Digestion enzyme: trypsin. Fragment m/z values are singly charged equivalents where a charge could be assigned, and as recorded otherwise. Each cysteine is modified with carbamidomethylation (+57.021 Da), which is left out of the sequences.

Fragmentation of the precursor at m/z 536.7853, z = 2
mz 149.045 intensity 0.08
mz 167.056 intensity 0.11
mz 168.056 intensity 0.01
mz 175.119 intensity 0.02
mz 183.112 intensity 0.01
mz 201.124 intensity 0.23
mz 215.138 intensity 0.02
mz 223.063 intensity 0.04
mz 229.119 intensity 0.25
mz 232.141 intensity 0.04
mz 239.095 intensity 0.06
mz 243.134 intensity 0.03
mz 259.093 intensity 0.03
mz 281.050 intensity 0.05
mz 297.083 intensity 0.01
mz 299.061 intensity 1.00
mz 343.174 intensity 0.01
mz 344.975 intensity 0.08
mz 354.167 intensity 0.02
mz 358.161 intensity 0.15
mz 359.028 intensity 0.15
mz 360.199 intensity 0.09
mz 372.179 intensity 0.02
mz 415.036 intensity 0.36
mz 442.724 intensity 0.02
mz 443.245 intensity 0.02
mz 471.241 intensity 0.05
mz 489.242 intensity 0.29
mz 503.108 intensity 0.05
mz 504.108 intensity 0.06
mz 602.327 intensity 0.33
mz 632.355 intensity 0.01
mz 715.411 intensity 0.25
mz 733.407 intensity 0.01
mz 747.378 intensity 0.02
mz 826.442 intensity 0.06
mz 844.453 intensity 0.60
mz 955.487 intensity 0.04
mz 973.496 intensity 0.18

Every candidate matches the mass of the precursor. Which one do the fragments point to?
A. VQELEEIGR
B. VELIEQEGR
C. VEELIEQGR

Selected: C, VEELIEQGR.

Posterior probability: 99%
Fragment ions:
* 175.119 = y1+
* 201.124 = a2+
* 215.138 = internal EL-CO
* 229.119 = b2+
* 232.141 = y2+
* 243.134 = internal EL
* 259.093 = internal EE
* 343.174 = y3-NH3+
* 354.167 = internal EEL-H2O
* 358.161 = b3+
* 360.199 = y3+
* 372.179 = internal EEL
* 471.241 = b4+
* 489.242 = y4+
* 602.327 = y5+
* 715.411 = y6+
* 826.442 = y7-H2O+
* 844.453 = y7+
* 955.487 = y8-H2O+
* 973.496 = y8+